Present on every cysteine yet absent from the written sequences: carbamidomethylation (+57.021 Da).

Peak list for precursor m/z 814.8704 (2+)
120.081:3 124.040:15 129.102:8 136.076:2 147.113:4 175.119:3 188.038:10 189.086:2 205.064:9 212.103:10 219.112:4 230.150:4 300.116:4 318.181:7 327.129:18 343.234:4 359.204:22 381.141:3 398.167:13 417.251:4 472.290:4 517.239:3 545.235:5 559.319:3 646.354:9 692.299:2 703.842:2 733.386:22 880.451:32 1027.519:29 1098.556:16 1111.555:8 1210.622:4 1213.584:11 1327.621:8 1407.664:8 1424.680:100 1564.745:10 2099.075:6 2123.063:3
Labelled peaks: 175.119 [y1], 359.204 [y3], 472.290 [y4], 559.319 [y5], 646.354 [y6], 733.386 [y7], 880.451 [y8], 1027.519 [y9], 1098.556 [y10], 1213.584 [y11], 1327.621 [y12], 1424.680 [y13], 205.064 [b2], 1407.664 [y13-NH3], 703.842 [y13-H2O^2+], 212.103 [internal PN], 219.112 [internal AF], 327.129 [internal PND], 398.167 [internal PNDA], 545.235 [internal PNDAF], 692.299 [internal PNDAFF], 120.081 [imm(F)]
Best hit: GM[+15.9949]PNDAFFSSSLPSR
Match confidence: 99%
Modified residues: oxidation on M2
Formula: C70H105N19O24S
Intensity explained: 77%
Cleavages seen: 12 of 14
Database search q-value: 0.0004
Precursor neutral mass: 1627.726 Da

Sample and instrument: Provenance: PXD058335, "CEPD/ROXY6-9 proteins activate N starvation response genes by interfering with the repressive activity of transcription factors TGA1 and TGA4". Organism of origin: Arabidopsis thaliana. Roots labeled with 150 µM biotin for 1 h; streptavidin bead enrichment of biotinylated proteins, SDS-PAGE in-gel trypsin digest, C18 StageTip cleanup; nanoLC-MS/MS on Q Exactive HF, DDA top10 HCD. Sample details: strain: Col-0; material: root; treatment: biotin 150 µM, 1 h; extract: streptavidin pull-down of biotinylated proteins. Enzymatic digestion was performed using trypsin. MS instrument: Q Exactive HF. Peaks come from MaxQuant's processed lists, in which most multiply charged fragments are given as 1+.